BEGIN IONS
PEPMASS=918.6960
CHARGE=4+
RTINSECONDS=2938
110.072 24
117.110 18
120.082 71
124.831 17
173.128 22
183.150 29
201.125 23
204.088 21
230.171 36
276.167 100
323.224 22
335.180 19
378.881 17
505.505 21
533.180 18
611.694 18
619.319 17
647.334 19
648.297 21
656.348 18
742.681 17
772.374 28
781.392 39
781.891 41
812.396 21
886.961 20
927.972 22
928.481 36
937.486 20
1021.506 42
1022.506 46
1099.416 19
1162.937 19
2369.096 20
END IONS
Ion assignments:
110.072,imm H
120.082,imm F
201.125,internal TV
276.167,y2
647.334,b10-H2O^2
648.297,y6
656.348,b10^2
772.374,b12-H2O^2
781.392,b12^2
781.891,b12^2+i
927.972,b15-H2O^2
928.481,b15-H2O^2+i
1021.506,y9
1022.506,y9+i
ID: [TMTpro]-SLFGFSGSHSYSPITVESDFSNPLYEAGDTR
Conf.: about even, 60%
Observed mass: 3670.755 Da

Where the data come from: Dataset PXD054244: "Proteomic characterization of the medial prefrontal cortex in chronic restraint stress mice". Taxon: Mus musculus. The sample: material: medial prefrontal cortex. The protease used was trypsin. The spectra were recorded on Orbitrap Fusion Lumos.